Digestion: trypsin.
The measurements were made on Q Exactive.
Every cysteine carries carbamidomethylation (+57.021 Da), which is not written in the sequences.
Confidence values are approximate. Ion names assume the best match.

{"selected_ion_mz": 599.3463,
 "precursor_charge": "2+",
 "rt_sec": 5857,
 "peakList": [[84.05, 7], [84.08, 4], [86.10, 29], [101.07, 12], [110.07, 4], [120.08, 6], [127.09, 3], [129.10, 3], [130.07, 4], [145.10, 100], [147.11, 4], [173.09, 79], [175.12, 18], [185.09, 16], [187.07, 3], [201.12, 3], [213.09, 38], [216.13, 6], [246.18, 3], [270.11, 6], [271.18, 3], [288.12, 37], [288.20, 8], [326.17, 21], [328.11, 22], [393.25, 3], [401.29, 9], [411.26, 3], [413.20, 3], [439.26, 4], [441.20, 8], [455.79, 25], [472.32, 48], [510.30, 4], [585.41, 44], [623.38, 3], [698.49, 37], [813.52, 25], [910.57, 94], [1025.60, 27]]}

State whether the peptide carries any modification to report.
The answer is no.

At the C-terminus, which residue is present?
Arginine, i.e. R.

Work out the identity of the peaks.
175.12: y1 +R, 288.20: y2 +L, 401.29: y3 +L, 472.32: y4 +A, 585.41: y5 +I, 698.49: y6 +L, 813.52: y7 +D, 910.57: y8 +P, 455.79: y8^2+, 1025.60: y9 +D, 173.09: b2 +TA, 288.12: b3 +D, 271.18: y2-17, 270.11: b3-18, 145.10: a2, 185.09: int(DP-28), 187.07: int(AD), 213.09: int(DP), 326.17: int(PDL), 328.11: int(DPD), 439.26: int(PDLI), 441.20: int(DPDL), 623.38: int(PDLIAL), 86.10: imm. L/I

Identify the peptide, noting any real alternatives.
1) TADPDLIALLR [99%]